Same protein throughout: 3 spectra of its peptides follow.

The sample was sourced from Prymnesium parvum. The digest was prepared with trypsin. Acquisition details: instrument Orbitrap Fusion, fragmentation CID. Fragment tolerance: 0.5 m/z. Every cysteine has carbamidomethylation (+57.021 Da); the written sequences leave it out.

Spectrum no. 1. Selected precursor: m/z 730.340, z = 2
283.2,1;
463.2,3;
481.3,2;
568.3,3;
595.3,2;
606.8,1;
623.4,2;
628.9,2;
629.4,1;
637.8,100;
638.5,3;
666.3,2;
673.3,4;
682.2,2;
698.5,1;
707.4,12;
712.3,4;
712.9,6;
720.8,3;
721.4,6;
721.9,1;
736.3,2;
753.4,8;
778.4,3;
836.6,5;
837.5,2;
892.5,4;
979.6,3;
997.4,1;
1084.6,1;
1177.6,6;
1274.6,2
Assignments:
481.3  b6
568.3  b7
637.8  y12^2
673.3  y13^2
707.4  y6
721.4  precursor-H2O^2
736.3  b9-NH3
753.4  b9
778.4  y7
892.5  y8
1084.6  b12
1177.6  y11
1274.6  y12
Peptide candidates:
- GGAPPTSNAPFSNDK: 0.99

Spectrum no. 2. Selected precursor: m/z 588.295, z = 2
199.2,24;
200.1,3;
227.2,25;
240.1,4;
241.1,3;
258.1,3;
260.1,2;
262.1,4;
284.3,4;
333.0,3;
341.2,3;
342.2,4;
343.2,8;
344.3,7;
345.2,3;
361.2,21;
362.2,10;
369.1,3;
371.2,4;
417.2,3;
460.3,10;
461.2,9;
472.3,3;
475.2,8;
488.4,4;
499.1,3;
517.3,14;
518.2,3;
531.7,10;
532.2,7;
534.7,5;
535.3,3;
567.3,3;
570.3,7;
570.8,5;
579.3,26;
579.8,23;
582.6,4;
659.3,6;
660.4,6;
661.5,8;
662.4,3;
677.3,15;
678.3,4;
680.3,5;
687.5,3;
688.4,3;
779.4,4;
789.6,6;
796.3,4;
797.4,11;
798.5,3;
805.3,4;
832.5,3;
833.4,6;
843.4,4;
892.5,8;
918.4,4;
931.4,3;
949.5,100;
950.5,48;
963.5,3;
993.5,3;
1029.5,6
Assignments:
199.2  a2
227.2  b2
284.3  b3
343.2  a4
371.2  b4
475.2  y8^2
517.3  y4
518.2  y4 13C
531.7  y9^2
579.3  precursor-H2O^2
677.3  y5
678.3  y5 13C
805.3  y6
843.4  b8
892.5  y7
931.4  y8-H2O
949.5  y8
950.5  y8 13C
1029.5  b9
Peptide candidates:
- IIGSQCPSWK: 0.99

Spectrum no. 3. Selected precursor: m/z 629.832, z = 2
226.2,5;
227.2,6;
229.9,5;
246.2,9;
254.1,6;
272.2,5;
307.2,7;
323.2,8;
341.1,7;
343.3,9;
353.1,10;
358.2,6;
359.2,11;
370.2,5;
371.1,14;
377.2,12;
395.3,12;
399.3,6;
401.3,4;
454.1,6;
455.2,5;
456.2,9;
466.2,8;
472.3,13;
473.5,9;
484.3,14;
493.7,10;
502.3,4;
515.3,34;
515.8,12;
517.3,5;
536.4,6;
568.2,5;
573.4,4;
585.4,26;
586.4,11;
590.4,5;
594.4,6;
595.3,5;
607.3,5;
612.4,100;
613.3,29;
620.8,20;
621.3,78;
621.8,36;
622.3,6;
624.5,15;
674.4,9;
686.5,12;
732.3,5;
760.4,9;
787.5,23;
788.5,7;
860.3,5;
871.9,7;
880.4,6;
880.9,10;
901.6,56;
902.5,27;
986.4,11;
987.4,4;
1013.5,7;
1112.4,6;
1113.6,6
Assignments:
246.2  y2
341.1  b3-NH3
358.2  b3
359.2  y3
472.3  b4
515.3  y9^2
573.4  b5
585.4  y5
586.4  y5 13C
621.3  precursor-H2O^2
621.8  precursor-NH3^2
674.4  b6
686.5  y6
787.5  y7
788.5  y7 13C
901.6  y8
902.5  y8 13C
1013.5  b9
Peptide candidates:
- NDKNTTPEIVK: 0.99

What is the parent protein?
Glycosyl transferase family 1 domain-containing protein (AB1Y20_005639, A0AB34J6M2).

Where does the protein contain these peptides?
GGAPPTSNAPFSNDK (38-52), NDKNTTPEIVK (174-184), IIGSQCPSWK (553-562).

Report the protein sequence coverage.
5%, that is 36 of 704 residues.